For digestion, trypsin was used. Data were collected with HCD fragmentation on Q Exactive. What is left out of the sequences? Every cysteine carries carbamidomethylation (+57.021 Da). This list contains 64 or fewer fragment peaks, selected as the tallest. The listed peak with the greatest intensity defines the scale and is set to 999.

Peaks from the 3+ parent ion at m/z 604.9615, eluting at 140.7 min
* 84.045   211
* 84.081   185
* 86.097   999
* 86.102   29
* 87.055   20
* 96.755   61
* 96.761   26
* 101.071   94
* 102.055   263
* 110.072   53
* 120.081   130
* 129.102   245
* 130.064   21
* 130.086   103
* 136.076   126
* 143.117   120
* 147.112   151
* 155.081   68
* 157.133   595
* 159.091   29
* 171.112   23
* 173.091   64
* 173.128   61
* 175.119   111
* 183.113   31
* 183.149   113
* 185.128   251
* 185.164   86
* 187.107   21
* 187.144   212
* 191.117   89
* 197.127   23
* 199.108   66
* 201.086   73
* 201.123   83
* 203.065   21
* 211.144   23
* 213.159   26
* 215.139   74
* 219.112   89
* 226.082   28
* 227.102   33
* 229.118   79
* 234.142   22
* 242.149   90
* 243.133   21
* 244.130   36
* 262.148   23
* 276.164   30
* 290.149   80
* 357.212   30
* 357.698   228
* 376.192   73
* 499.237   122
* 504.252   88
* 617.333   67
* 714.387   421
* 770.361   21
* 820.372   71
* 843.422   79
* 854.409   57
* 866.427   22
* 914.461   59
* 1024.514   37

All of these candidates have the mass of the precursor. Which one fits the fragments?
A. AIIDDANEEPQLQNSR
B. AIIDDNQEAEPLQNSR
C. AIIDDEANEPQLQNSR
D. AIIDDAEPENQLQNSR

Option: B; peptide: AIIDDNQEAEPLQNSR.

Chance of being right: 99%
Peak identities: {"86.097": "imm(L/I)", "157.133": "a2", "714.387": "y6", "102.055": "imm(E)", "185.128": "b2", "357.698": "y6++", "84.045": "imm(E-H2O)", "183.149": "int. PL-CO", "175.119": "y1", "101.071": "imm(Q)", "242.149": "int. LQ", "504.252": "y4", "201.123": "int. ID-CO", "229.118": "int. ID", "843.422": "y7", "376.192": "y3", "201.086": "int. EA", "617.333": "y5", "199.108": "int. EP-CO", "173.091": "int. EA-CO", "914.461": "y8", "227.102": "int. EP", "211.144": "int. PL", "262.148": "y2", "770.361": "b7", "87.055": "imm(N)"}